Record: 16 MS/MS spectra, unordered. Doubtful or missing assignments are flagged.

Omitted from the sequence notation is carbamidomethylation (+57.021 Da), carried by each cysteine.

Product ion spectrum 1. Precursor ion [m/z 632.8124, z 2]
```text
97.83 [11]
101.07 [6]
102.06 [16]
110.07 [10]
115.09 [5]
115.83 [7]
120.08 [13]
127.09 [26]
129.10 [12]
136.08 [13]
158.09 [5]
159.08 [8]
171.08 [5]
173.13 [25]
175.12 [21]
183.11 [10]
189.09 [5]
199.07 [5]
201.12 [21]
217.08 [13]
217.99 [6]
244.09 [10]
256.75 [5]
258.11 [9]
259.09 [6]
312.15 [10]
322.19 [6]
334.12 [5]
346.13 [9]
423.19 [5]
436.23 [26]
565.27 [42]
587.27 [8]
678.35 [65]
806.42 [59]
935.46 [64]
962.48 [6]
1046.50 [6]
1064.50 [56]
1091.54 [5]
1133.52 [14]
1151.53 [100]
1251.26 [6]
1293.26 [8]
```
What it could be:
1. ISEEQLENFR | high
Backbone bonds with an ion: 9 of 9
Precursor neutral mass: 1263.610 Da
Stretches of unproven order: none
Fragment assignments: imm Q at 101.07; imm E at 102.06; imm F at 120.08; y1-NH3 at 158.09; a2 at 173.13; y1 at 175.12; b2-H2O at 183.11; internal SE-CO at 189.09; internal SE-H2O at 199.07; b2 at 201.12; internal SE at 217.08; internal EN at 244.09; internal EQ at 258.11; internal EE at 259.09; b3-H2O at 312.15; y2 at 322.19; internal SEE at 346.13; y3 at 436.23; y4 at 565.27; b5 at 587.27; y5 at 678.35; y6 at 806.42; y7 at 935.46; y8-H2O at 1046.50; y8 at 1064.50; y9-H2O at 1133.52; y9 at 1151.53

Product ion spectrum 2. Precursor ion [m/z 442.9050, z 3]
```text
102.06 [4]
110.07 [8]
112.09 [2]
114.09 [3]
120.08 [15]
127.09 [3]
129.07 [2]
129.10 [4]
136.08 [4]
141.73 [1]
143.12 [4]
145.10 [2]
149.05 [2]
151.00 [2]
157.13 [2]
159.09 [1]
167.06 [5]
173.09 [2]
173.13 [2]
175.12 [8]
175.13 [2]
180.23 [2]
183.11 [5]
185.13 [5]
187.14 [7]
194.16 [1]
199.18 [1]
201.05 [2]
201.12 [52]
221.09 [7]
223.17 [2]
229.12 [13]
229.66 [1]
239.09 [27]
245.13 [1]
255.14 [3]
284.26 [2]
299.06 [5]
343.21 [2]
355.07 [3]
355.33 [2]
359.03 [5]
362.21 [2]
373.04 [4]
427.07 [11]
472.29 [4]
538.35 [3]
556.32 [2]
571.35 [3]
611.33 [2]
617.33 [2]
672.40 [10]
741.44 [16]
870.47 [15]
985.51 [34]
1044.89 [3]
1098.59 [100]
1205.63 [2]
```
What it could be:
1. DLLDELREPAR | high
Backbone bonds with an ion: 6 of 10
Precursor neutral mass: 1325.693 Da
Stretches of unproven order: D1-L2, L6-E8, P9-A10
Fragment assignments: imm E at 102.06; imm R-NH3 at 112.09; y1 at 175.12; a2 at 201.12; b2 at 229.12; y3 at 343.21; y5-NH3 at 611.33; y6 at 741.44; y7 at 870.47; y8 at 985.51; y9 at 1098.59

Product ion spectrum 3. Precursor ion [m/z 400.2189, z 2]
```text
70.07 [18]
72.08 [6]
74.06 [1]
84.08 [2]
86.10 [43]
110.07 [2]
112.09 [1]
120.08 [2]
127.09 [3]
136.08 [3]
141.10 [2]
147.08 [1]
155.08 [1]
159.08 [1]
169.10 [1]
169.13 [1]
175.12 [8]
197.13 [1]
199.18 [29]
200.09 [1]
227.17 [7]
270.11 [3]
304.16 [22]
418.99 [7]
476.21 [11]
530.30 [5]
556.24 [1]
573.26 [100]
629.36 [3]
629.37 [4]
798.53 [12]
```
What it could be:
1. ILPGDER | medium
2. LIPGDER | very low
These differ only by I and L, which have the same mass.
Precursor neutral mass: 798.423 Da
Fragment assignments (top candidate): imm P at 70.07; imm L/I at 86.10; imm R-NH3 at 112.09; internal PG-CO at 127.09; internal PG at 155.08; y1 at 175.12; a2 at 199.18; b2 at 227.17; internal PGD at 270.11; y2 at 304.16; y4 at 476.21; y5 at 573.26

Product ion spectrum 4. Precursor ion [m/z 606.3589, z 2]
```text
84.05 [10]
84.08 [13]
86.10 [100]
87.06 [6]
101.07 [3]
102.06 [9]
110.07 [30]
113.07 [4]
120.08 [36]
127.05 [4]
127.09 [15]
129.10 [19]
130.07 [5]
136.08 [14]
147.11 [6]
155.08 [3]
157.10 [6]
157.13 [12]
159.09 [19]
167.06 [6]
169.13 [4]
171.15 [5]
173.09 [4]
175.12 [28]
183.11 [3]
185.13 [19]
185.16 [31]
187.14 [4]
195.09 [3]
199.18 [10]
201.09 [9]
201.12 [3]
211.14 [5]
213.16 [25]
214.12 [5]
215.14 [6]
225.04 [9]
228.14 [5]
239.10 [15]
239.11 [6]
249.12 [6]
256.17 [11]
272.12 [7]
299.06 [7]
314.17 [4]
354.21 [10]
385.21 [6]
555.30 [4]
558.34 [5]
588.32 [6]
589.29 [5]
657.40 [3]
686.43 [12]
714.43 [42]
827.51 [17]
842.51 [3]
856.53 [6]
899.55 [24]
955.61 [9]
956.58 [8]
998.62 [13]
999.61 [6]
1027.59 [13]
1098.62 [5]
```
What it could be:
1. LAAELGVNLVGR | high
Backbone bonds with an ion: 8 of 11
Precursor neutral mass: 1210.703 Da
Stretches of unproven order: N8-G11
Fragment assignments: imm E-H2O at 84.05; imm L/I at 86.10; imm N at 87.06; imm E at 102.06; a2 at 157.13; y1 at 175.12; b2 at 185.13; b3 at 256.17; internal AAE at 272.12; b4 at 385.21; y5 at 558.34; y6 at 657.40; y7 at 714.43; y8 at 827.51; y10 at 1027.59; y11 at 1098.62

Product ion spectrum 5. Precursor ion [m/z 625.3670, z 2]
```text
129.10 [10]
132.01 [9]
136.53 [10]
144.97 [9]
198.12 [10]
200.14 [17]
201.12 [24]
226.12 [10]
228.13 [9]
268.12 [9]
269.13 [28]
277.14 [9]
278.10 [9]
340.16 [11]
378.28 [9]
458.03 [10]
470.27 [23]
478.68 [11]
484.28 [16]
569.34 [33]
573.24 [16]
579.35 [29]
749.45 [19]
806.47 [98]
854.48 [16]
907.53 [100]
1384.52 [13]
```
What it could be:
1. KAELPAAPLSPR | low
Precursor neutral mass: 1248.719 Da
Fragment assignments: b2 at 200.14; y5 at 569.34

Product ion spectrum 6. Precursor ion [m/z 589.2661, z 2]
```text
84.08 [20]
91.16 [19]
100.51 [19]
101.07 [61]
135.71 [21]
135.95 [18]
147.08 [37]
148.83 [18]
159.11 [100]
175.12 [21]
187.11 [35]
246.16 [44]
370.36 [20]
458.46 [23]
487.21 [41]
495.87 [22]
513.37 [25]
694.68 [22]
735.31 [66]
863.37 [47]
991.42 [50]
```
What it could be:
1. SVQQCAEEAR | high
Backbone bonds with an ion: 5 of 9
Precursor neutral mass: 1176.518 Da
Stretches of unproven order: S1-V2, C5-E8
Fragment assignments: imm Q at 101.07; a2 at 159.11; y1 at 175.12; b2 at 187.11; y2 at 246.16; y4-NH3 at 487.21; y6 at 735.31; y7 at 863.37

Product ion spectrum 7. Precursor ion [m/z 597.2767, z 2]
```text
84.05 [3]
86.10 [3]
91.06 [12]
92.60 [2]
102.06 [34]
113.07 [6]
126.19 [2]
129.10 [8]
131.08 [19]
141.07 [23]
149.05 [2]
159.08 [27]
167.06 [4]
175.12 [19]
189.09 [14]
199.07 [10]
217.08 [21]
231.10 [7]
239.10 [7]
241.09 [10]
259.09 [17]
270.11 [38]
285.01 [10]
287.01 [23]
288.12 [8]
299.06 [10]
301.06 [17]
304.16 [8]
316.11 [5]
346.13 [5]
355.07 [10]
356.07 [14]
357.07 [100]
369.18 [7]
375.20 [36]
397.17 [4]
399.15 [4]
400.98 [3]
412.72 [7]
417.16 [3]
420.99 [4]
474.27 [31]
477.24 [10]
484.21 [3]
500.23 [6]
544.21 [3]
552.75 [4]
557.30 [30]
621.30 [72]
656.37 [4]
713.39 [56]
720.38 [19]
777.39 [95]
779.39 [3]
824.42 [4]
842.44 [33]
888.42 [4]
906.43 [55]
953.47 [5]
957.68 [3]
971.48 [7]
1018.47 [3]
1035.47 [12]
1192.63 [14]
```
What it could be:
1. ASEEGVM[Oxidation]VAER | high
Backbone bonds with an ion: 9 of 10
Precursor neutral mass: 1192.539 Da
Stretches of unproven order: A1-S2
Fragment assignments: imm E-H2O at 84.05; imm E at 102.06; a2 at 131.08; b2-H2O at 141.07; b2 at 159.08; y1 at 175.12; internal SE-CO at 189.09; internal SE-H2O at 199.07; internal SE at 217.08; internal EE-CO at 231.10; internal EE at 259.09; b3-H2O at 270.11; b3 at 288.12; y2 at 304.16; internal EEG at 316.11; internal SEE at 346.13; y3 at 375.20; b4-H2O at 399.15; b4 at 417.16; y4 at 474.27; y10-H2O²⁺ at 552.75; y5-CH4SO at 557.30; y5 at 621.30; y6-CH4SO at 656.37; y7-CH4SO at 713.39; y6 at 720.38; y7 at 777.39; y8-CH4SO at 842.44; y8-H2O at 888.42; y8 at 906.43; y9-CH4SO at 971.48; y9 at 1035.47

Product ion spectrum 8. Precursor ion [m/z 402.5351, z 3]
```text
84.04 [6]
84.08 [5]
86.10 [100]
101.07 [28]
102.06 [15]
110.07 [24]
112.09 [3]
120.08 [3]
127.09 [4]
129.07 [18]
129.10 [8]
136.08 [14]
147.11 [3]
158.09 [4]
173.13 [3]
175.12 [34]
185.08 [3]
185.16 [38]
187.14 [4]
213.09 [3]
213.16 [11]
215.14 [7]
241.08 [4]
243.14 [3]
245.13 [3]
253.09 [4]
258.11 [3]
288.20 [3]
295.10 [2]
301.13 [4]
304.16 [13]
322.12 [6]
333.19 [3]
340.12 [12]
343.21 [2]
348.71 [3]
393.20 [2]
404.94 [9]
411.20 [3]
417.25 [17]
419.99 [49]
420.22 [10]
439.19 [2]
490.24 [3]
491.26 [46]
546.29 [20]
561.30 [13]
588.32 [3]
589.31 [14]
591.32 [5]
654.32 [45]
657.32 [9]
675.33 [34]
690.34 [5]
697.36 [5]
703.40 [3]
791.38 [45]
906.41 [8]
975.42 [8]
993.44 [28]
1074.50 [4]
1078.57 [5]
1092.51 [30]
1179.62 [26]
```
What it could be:
1. IVSDHYAASSR | high
Backbone bonds with an ion: 8 of 10
Precursor neutral mass: 1204.583 Da
Stretches of unproven order: A8-S10
Fragment assignments: imm L/I at 86.10; imm H at 110.07; imm R-NH3 at 112.09; imm Y at 136.08; y1-NH3 at 158.09; y1 at 175.12; a2 at 185.16; b2 at 213.16; y2-NH3 at 245.13; internal DH at 253.09; internal HY at 301.13; internal SDH-H2O at 322.12; internal SDH at 340.12; y4 at 420.22; internal VSDH at 439.19; y5 at 491.26; y6 at 654.32; y7 at 791.38; y8 at 906.41; y9-H2O at 975.42; y9 at 993.44; y10-H2O at 1074.50; y10 at 1092.51

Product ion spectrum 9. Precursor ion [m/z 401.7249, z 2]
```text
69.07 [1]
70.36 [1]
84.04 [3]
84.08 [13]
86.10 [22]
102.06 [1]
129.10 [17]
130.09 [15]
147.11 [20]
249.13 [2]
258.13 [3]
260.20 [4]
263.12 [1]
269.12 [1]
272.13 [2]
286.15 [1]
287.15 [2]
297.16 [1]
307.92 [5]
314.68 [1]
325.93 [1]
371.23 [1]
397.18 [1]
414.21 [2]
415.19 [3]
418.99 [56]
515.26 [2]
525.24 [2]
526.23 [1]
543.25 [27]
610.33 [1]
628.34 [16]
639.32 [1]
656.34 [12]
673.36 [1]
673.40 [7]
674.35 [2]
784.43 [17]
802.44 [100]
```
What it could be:
1. ERAGELK | high
Backbone bonds with an ion: 5 of 6
Precursor neutral mass: 801.435 Da
Stretches of unproven order: A3-G4
Fragment assignments: imm E-H2O at 84.04; imm K-NH3 at 84.08; imm L/I at 86.10; a1 at 102.06; y1-H2O at 129.10; y1-NH3 at 130.09; y1 at 147.11; y2 at 260.20; b5-H2O²⁺ at 263.12; b2-NH3 at 269.12; b5²⁺ at 272.13; b2 at 286.15; y3-H2O at 371.23; b4-NH3 at 397.18; b4 at 414.21; a5 at 515.26; b5-H2O at 525.24; b5 at 543.25; a6 at 628.34; b6 at 656.34; y6 at 673.40; precursor at 802.44

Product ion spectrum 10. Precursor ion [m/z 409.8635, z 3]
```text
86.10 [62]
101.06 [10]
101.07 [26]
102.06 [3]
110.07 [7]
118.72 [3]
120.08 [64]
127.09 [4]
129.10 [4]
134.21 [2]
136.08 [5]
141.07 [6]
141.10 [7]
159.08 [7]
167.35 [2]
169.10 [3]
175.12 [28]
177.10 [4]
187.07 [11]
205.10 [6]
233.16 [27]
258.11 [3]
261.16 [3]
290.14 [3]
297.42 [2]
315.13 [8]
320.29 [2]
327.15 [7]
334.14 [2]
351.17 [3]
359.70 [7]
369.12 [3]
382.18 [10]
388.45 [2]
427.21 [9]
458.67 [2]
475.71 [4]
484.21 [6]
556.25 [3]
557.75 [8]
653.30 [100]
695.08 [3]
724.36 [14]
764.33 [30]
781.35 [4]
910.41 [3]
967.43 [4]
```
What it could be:
1. LFGEQPEHDR | high
Backbone bonds with an ion: 9 of 9
Precursor neutral mass: 1226.569 Da
Stretches of unproven order: none
Fragment assignments: imm L/I at 86.10; imm Q at 101.07; imm E at 102.06; imm H at 110.07; imm F at 120.08; internal GE-CO at 159.08; y1 at 175.12; internal GE at 187.07; y3-H2O²⁺ at 205.10; a2 at 233.16; internal EQ at 258.11; b2 at 261.16; y2 at 290.14; internal GEQ at 315.13; y5²⁺ at 327.15; internal FGE at 334.14; y6-H2O²⁺ at 382.18; y3 at 427.21; y8-NH3²⁺ at 475.71; y8²⁺ at 484.21; y4 at 556.25; y9²⁺ at 557.75; y5 at 653.30; y6-NH3 at 764.33; y6 at 781.35; y7 at 910.41; y8 at 967.43

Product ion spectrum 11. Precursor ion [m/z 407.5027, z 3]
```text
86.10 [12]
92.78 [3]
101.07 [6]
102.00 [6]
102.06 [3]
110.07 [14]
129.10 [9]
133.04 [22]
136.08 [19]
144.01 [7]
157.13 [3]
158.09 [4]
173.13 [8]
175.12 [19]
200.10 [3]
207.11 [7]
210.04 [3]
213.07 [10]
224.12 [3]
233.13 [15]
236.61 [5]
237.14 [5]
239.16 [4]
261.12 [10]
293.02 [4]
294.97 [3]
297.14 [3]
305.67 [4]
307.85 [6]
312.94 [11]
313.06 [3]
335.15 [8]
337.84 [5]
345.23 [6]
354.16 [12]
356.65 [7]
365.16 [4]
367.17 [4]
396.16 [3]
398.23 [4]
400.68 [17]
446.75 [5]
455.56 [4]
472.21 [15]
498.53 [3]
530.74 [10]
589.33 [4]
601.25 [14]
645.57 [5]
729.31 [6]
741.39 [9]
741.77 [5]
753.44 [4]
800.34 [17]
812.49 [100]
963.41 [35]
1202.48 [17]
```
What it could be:
1. CPYAQEHCR | high
Backbone bonds with an ion: 8 of 8
Precursor neutral mass: 1219.486 Da
Stretches of unproven order: none
Fragment assignments: imm Q at 101.07; imm E at 102.06; imm H at 110.07; a1 at 133.04; imm Y at 136.08; y1-NH3 at 158.09; y1 at 175.12; y3²⁺ at 236.61; y2 at 335.15; y8³⁺ at 354.16; y5-NH3²⁺ at 356.65; y5²⁺ at 365.16; y6²⁺ at 400.68; y3 at 472.21; y8²⁺ at 530.74; y4 at 601.25; y5 at 729.31; y6 at 800.34; y7 at 963.41

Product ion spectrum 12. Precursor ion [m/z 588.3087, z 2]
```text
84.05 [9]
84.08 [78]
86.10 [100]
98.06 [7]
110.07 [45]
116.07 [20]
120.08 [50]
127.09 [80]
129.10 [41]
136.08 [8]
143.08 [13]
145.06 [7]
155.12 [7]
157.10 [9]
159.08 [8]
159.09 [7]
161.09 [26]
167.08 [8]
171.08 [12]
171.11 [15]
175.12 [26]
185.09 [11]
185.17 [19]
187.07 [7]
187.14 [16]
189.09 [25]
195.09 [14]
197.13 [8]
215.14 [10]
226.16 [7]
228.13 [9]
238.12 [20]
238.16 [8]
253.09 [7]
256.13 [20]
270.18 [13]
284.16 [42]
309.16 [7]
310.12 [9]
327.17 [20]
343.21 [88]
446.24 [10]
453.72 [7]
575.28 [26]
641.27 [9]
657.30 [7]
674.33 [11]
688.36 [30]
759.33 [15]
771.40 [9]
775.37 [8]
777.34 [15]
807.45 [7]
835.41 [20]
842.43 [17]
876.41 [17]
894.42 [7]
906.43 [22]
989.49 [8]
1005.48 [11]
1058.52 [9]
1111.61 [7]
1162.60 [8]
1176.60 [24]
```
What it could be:
1. IGVAM[Oxidation]IEAAER | high
Backbone bonds with an ion: 7 of 10
Precursor neutral mass: 1174.603 Da
Stretches of unproven order: I1-G2, A8-E10
Fragment assignments: imm E-H2O at 84.05; imm L/I at 86.10; b2 at 171.11; y1 at 175.12; internal GVA at 228.13; b3 at 270.18; y4 at 446.24; y8²⁺ at 453.72; y5 at 575.28; y6 at 688.36; y7 at 835.41; y8-CH4SO at 842.43; y8 at 906.43

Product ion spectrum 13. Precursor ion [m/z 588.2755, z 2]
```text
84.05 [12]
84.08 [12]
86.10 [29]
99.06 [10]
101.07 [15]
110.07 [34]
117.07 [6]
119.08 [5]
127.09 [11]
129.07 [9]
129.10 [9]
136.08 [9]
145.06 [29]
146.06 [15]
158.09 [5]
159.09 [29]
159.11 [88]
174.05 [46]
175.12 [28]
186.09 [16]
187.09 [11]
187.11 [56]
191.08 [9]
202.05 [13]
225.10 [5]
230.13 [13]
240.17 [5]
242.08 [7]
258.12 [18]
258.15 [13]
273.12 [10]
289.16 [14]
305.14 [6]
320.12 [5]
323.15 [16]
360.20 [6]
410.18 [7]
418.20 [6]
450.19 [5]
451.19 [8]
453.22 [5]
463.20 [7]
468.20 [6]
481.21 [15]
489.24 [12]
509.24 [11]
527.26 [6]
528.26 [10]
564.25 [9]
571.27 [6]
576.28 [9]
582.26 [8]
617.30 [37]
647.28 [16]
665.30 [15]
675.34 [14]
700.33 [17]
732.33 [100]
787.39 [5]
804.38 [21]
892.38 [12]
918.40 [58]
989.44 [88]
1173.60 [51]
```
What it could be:
1. SVAWDQAENR | high
Backbone bonds with an ion: 8 of 9
Precursor neutral mass: 1174.536 Da
Stretches of unproven order: S1-V2
Fragment assignments: imm E-H2O at 84.05; imm Q at 101.07; y1-NH3 at 158.09; imm W at 159.09; a2 at 159.11; y1 at 175.12; b2 at 187.11; internal AW-CO at 230.13; internal AW at 258.12; b3 at 258.15; y2 at 289.16; y3 at 418.20; y7-NH3²⁺ at 451.19; y4 at 489.24; y5 at 617.30; y6 at 732.33; y7 at 918.40; y8 at 989.44

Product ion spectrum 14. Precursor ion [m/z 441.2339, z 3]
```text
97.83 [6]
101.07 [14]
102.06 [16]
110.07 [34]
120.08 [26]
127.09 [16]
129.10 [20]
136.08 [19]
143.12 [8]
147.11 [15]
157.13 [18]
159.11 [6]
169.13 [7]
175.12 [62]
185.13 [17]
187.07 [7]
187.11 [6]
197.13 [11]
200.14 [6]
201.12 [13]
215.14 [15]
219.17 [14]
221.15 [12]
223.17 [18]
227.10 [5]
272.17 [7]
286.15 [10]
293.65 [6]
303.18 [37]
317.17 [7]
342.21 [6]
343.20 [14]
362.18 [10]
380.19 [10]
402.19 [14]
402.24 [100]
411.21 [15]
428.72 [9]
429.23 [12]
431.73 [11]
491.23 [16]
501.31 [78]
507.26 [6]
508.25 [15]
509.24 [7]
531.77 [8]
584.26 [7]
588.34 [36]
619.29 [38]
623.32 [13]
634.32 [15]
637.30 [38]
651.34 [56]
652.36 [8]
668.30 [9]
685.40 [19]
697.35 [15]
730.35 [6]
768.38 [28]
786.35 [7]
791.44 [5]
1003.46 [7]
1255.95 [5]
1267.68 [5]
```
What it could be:
1. EIHEQPSVVQR | high
Backbone bonds with an ion: 8 of 10
Precursor neutral mass: 1320.680 Da
Stretches of unproven order: E1-H3
Fragment assignments: imm Q at 101.07; a1 at 102.06; imm H at 110.07; internal SV-CO at 159.11; y1 at 175.12; internal SV at 187.11; a2 at 215.14; y2-NH3 at 286.15; y2 at 303.18; y6²⁺ at 343.20; b3-H2O at 362.18; b3 at 380.19; b7-H2O²⁺ at 402.19; y3 at 402.24; b4-H2O at 491.23; y4 at 501.31; internal IHEQ at 508.25; b4 at 509.24; y9-NH3²⁺ at 531.77; y5 at 588.34; b5-H2O at 619.29; b5 at 637.30; y6 at 685.40

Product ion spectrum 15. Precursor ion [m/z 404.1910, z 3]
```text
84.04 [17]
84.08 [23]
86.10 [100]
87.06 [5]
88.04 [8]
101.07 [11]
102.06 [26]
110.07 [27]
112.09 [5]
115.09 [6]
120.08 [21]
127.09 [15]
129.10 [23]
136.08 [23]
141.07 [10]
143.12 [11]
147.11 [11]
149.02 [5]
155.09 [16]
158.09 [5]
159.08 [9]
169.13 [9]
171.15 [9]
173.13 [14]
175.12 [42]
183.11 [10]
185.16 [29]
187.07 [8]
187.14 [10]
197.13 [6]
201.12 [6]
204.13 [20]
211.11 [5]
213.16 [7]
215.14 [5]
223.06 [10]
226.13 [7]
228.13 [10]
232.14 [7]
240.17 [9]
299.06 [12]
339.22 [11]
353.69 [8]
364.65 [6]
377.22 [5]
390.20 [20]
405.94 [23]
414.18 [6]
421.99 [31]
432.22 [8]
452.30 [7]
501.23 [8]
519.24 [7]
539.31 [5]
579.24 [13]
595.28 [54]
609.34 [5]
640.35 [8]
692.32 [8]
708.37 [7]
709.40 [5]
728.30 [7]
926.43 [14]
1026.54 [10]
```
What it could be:
1. DGKYDLEGEGK | high
Backbone bonds with an ion: 5 of 10
Precursor neutral mass: 1209.551 Da
Stretches of unproven order: D1-D5, G8-E9
Fragment assignments: imm E-H2O at 84.04; imm K-NH3 at 84.08; imm L/I at 86.10; a1 at 88.04; imm E at 102.06; y1-H2O at 129.10; imm Y at 136.08; y1 at 147.11; y2 at 204.13; y4 at 390.20; y5-H2O at 501.23; y5 at 519.24; b5 at 579.24; b6 at 692.32

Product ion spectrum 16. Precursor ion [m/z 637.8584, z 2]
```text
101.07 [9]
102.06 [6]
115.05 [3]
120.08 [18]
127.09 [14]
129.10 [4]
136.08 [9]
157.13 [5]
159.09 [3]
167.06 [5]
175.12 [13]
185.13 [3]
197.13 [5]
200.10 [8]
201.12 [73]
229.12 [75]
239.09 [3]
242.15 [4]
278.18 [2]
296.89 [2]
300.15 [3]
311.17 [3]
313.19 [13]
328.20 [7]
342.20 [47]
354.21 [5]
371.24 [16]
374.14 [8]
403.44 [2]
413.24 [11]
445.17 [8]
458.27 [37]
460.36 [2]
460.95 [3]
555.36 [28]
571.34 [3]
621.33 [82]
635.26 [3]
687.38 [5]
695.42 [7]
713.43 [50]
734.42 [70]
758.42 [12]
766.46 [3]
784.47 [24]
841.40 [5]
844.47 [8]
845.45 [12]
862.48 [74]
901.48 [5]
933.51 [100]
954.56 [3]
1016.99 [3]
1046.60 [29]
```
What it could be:
1. DLLAQLYSPVR | high
Backbone bonds with an ion: 8 of 10
Precursor neutral mass: 1273.702 Da
Stretches of unproven order: D1-L2, P9-V10
Fragment assignments: imm Q at 101.07; imm Y at 136.08; internal LA-CO at 157.13; y1 at 175.12; internal LA at 185.13; internal PV at 197.13; internal AQ at 200.10; a2 at 201.12; b2 at 229.12; internal QL at 242.15; y5²⁺ at 311.17; internal LAQ at 313.19; b3 at 342.20; y3-NH3 at 354.21; y3 at 371.24; b4 at 413.24; y4 at 458.27; y10-H2O²⁺ at 571.34; y5 at 621.33; y6 at 734.42; y7-H2O at 844.47; y7-NH3 at 845.45; y7 at 862.48; y8 at 933.51; y9 at 1046.60

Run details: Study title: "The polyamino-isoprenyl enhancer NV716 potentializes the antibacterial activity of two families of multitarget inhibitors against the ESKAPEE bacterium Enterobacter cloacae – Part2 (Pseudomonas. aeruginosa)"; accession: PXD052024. The sample originates from Pseudomonas aeruginosa BWHPSA046. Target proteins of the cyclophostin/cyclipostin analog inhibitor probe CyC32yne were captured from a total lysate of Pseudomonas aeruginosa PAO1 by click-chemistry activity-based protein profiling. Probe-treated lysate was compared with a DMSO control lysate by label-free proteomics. Peptides were generated by digestion with trypsin. The instrument was Q Exactive Plus. Charge deconvolution was applied to those fragments whose charge was readable.